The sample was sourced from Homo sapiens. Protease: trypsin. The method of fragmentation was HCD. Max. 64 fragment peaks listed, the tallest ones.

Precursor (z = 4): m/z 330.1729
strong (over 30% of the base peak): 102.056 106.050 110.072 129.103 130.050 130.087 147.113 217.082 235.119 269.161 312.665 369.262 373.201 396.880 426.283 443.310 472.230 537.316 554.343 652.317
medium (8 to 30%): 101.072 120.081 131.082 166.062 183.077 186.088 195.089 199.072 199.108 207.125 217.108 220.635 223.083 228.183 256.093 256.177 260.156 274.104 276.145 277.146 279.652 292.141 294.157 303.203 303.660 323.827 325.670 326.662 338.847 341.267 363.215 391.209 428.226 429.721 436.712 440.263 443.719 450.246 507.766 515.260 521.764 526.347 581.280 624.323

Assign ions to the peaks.
- 147.11: y1
- 303.20: y3
- 440.26: y4
- 220.64: y4 2+
- 537.32: y5
- 269.16: y5 2+
- 373.20: y10 3+
- 396.88: y11 3+
- 130.05: b1
- 428.23: b4
- 129.10: y1-H2O
- 130.09: y1-NH3
- 183.08: b2-H2O
- 102.06: a1
- 325.67: precursor-H2O 4+
- 292.14: internal PHG
- 294.16: internal HGV
- 391.21: internal PHGV
- 110.07: imm. H

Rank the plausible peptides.
[+42.0106]-SAARESHPHGVK
ID confidence: 99%
Alternatives: -

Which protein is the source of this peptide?
Small acidic protein (SMAP, O00193), residues 2 to 13.

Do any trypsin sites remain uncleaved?
The peptide has 1, after R4.

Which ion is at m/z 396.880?
That peak, m/z 396.880, is y11 3+: the last 11 residues (AARESHPHGVK), charge 3+.